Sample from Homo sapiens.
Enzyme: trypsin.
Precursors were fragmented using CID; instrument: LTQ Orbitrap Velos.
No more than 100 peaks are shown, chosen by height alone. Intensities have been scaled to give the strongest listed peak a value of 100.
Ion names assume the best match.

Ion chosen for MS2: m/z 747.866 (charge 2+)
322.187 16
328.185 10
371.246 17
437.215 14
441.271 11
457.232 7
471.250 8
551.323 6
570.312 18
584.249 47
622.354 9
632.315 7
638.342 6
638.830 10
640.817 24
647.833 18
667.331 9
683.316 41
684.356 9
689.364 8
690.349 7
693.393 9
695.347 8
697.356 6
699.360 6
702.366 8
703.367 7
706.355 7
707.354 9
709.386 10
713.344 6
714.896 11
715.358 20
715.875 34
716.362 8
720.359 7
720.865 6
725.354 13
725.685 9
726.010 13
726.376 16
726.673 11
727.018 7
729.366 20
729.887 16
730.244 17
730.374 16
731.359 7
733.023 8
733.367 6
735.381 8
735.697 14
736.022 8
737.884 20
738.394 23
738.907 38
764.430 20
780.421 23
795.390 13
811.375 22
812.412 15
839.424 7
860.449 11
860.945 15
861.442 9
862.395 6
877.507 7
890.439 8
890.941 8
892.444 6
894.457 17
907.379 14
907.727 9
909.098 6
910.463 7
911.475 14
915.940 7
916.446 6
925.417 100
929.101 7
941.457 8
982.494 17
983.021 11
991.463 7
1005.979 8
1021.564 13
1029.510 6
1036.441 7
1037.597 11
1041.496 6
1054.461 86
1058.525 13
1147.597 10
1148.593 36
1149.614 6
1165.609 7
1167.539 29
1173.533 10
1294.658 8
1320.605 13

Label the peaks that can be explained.
y2: 322.187
b3: 328.185
y3: 437.215
b4: 441.271
b5: 570.312
y4: 584.249
y10 2+: 640.817
b6-NH3: 667.331
y5: 683.316
b6: 684.356
b7-NH3: 795.390
y6: 811.375
b7: 812.412
b8-NH3: 894.457
b8: 911.475
y7: 925.417
y8-H2O: 1036.441
b9-NH3: 1041.496
y8: 1054.461
b9: 1058.525
y9: 1167.539
b10: 1173.533
b11: 1320.605

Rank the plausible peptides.
- VDIIENQVM[Oxidation]DFR (very high)